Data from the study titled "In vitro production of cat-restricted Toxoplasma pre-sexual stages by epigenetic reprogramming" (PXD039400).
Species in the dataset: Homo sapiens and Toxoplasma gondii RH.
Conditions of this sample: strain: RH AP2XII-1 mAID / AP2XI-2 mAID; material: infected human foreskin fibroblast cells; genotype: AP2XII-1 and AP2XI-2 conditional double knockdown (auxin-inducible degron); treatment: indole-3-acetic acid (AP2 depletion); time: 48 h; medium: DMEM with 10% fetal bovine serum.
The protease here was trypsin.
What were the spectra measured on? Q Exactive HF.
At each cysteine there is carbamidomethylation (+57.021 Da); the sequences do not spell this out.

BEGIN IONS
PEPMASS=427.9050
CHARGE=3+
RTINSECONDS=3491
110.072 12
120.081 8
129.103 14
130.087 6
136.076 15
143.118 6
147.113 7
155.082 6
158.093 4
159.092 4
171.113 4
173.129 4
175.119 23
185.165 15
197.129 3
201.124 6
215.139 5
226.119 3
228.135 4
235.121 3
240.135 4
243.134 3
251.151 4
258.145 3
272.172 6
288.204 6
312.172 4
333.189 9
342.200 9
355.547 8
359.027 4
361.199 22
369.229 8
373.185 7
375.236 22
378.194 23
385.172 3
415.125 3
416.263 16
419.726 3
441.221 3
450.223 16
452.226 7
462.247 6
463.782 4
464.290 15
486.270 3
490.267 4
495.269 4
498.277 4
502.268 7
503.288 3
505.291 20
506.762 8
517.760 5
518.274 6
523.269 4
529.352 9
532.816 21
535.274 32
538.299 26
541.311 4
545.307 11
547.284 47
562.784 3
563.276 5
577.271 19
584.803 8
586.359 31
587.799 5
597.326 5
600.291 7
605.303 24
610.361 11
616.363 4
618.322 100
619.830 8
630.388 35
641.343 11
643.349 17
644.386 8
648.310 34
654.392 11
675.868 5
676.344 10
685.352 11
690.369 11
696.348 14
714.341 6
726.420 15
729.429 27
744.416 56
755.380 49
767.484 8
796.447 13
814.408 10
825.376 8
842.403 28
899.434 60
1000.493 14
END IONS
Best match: LVGLGSHAGDSLR
ID confidence: 0.99
Mods: none
Formula: C54H92N18O18
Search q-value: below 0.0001
Source protein: Nrap protein (BN1205_040570, A0A125YV53)
Location: 1184-1196
Protein's organism: Toxoplasma gondii
Precursor neutral mass: 1280.693 Da
Annotation: 175.119 y1; 288.204 y2; 375.236 y3; 490.267 y4; 547.284 y5; 618.322 y6; 755.380 y7; 378.194 y7²⁺; 899.434 y9; 450.223 y9²⁺; 506.762 y10²⁺; 535.274 y11²⁺; 584.803 y12²⁺; 158.093 y1-NH3; 185.165 a2; 228.135 int(GLG); 240.135 int(LGS-H2O); 258.145 int(LGS); 110.072 imm. H